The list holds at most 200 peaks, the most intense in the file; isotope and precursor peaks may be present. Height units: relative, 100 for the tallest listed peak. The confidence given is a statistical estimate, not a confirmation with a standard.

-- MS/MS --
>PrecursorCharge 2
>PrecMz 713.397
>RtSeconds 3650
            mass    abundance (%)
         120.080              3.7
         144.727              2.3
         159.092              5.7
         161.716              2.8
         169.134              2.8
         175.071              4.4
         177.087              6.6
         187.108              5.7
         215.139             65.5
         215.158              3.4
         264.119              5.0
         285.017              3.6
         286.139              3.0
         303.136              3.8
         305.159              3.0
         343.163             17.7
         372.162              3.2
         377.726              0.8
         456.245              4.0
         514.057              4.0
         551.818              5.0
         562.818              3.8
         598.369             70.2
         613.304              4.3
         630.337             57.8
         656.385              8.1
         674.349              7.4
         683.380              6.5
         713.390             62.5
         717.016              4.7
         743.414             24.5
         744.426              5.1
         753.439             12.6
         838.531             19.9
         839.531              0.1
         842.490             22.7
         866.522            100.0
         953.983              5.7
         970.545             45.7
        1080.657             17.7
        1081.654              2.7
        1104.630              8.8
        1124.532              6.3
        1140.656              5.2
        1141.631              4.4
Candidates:
1. GDIGIQVLPNRPF | confident, 99%
Theoretical neutral mass: 1424.7776 Da | Backbone bonds with an ion: 6 of 12 | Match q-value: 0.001 | Precursor neutral mass: 1424.779 Da | Order not fixed by the main ion series: G1-I3, P9-F13
Labelled peaks: 630.337 [y5+] | 970.545 [y8+] | 743.414 [y6+] | 842.490 [y7+] | 343.163 [b4+] | 683.380 [b7+] | 1140.656 [y10+] | 613.304 [y5-NH3+] | 456.245 [b5+] | 120.080 [imm(F)] | 286.139 [b3+]

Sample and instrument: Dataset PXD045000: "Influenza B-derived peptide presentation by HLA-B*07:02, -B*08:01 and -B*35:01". Organism of origin: Homo sapiens. Experimental condition: strain: C1R.B*07:02; material: B-lymphoblastoid cells; genotype: transfected with HLA-B*07:02; treatment: uninfected; extract: HLA class I peptides immunopurified with W6/32 antibody; fraction: pool 5. Was there a digestion step? No, the peptides were measured without protease treatment. Data acquired on Q Exactive.